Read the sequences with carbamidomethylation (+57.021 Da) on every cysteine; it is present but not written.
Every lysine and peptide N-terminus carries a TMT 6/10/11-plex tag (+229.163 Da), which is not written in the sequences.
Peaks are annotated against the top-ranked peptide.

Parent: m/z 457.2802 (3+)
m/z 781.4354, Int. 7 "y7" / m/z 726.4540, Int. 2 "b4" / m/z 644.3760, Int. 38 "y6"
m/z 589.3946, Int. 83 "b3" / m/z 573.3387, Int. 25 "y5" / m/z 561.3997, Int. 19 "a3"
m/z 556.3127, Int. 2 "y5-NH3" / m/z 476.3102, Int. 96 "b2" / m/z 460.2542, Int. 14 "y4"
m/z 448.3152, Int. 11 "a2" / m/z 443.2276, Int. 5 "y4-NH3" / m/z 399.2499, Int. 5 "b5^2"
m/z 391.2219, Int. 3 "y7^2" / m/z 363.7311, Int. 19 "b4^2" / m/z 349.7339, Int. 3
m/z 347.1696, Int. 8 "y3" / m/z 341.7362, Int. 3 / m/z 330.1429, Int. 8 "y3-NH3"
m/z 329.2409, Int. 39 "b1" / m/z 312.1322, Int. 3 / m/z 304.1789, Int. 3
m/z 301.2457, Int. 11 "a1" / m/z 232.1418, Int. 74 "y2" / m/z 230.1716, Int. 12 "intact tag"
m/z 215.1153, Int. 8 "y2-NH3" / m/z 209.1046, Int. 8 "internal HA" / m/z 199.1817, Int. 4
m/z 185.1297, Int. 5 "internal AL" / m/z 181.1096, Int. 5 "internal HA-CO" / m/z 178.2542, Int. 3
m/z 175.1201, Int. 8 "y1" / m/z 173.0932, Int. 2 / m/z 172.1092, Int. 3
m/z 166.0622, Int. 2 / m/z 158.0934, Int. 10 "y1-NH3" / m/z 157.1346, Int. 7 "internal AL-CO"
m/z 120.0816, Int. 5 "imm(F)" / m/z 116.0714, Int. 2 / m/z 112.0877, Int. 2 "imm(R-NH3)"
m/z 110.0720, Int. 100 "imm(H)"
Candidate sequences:
1. VFIHALLDGR	99%
Mods: only the fixed ones; Molecular formula: C61[13C]4H105N16[15N]O15; Calculated mass: 1368.8081 Da; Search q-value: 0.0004; Protein: 2,3-bisphosphoglycerate-independent phosphoglycerate mutase (gpmI, B8FXW0); Order taken from the database: none

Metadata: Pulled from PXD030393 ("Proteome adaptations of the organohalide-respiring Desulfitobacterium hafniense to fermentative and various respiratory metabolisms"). The sample was taken from Desulfitobacterium hafniense DCB-2. Sample conditions: strain: DCB-2; material: cells; extract: OFF-Gel peptide fraction; fraction: 09. The peptides come from proteins digested with trypsin. Fragmentation was carried out by HCD, with Orbitrap Fusion Lumos as the instrument.